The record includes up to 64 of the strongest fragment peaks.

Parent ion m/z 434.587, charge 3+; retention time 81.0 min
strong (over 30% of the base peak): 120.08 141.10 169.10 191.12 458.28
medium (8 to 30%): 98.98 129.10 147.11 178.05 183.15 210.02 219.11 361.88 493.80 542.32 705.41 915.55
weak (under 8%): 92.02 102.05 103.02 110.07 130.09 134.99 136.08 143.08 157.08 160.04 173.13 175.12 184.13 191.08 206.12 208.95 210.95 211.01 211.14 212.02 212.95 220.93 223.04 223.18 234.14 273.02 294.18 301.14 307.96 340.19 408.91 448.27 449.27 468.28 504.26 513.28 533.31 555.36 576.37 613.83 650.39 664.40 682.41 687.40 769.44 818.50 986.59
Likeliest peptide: AFPAPIEKTISK [near certain, 99%]
PTMs: none
Explained intensity: 76%
Bond coverage: 9 of 11
Neutral mass: 1300.739 Da
Fragment ions: 102.05 (imm. E), 120.08 (imm. F), 129.10 (y1-H2O), 130.09 (y1-NH3), 141.10 (internal PA-CO), 147.11 (y1), 169.10 (internal PA), 183.15 (internal PI-CO), 191.12 (a2), 211.14 (internal PI), 219.11 (b2), 234.14 (y2), 340.19 (internal PIE), 361.88 (y10+++), 448.27 (y4), 449.27 (y8-H2O++), 458.28 (y8++), 493.80 (y9++), 542.32 (y10++), 576.37 (y5), 682.41 (internal PIEKTI), 687.40 (y6-H2O), 705.41 (y6), 818.50 (y7), 915.55 (y8), 986.59 (y9)

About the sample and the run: The study covers Homo sapiens and Mus musculus. Protease used: trypsin. The mass spectrometer was Q Exactive.